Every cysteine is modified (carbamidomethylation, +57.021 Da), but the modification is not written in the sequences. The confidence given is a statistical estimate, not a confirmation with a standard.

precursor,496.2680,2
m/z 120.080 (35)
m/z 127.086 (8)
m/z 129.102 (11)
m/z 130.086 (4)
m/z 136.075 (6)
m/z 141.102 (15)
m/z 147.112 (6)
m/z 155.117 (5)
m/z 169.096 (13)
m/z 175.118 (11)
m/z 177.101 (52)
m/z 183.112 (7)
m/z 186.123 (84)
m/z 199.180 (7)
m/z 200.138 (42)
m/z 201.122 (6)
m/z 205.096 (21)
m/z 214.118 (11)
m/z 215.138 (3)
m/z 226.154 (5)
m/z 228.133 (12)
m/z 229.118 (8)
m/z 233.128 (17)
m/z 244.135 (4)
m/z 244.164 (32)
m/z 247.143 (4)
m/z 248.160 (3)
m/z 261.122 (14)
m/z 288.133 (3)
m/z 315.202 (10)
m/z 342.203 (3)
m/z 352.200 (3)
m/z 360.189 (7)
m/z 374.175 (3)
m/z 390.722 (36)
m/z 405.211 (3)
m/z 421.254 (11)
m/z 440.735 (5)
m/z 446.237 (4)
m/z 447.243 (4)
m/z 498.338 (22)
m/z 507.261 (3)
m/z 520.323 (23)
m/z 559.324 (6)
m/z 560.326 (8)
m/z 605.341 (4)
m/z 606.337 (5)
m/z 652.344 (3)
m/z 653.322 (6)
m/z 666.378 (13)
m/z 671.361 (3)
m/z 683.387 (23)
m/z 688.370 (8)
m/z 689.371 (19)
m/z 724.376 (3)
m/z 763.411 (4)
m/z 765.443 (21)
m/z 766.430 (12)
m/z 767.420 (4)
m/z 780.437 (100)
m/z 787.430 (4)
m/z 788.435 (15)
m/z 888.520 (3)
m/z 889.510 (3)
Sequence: GFVEIMAPK
Confidence in the match: confident, 99%
Mods: none
Theoretical neutral mass: 990.5208 Da
Precursor error: +0.6 ppm
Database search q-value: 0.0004
Protein match: Aspartate--tRNA ligase, cytoplasmic (dars-1, Q03577)
Species: Caenorhabditis elegans
Explained peaks:
147.112 → y1
244.164 → y2
315.202 → y3
446.237 → y4
559.324 → y5
688.370 → y6
787.430 → y7
205.096 → b2
129.102 → y1-18
130.086 → y1-17
226.154 → y2-18
177.101 → a2
342.203 → int VEI
374.175 → int EIM
120.080 → imm(F)

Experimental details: Sample source (organism): Caenorhabditis elegans. Recorded for this sample: material: embryos; treatment: heat stress (26 °C); extract: GFP-Trap immunoprecipitation. The sample was digested using trypsin. The instrument in this experiment was Orbitrap Exploris 480; ions were fragmented by HCD.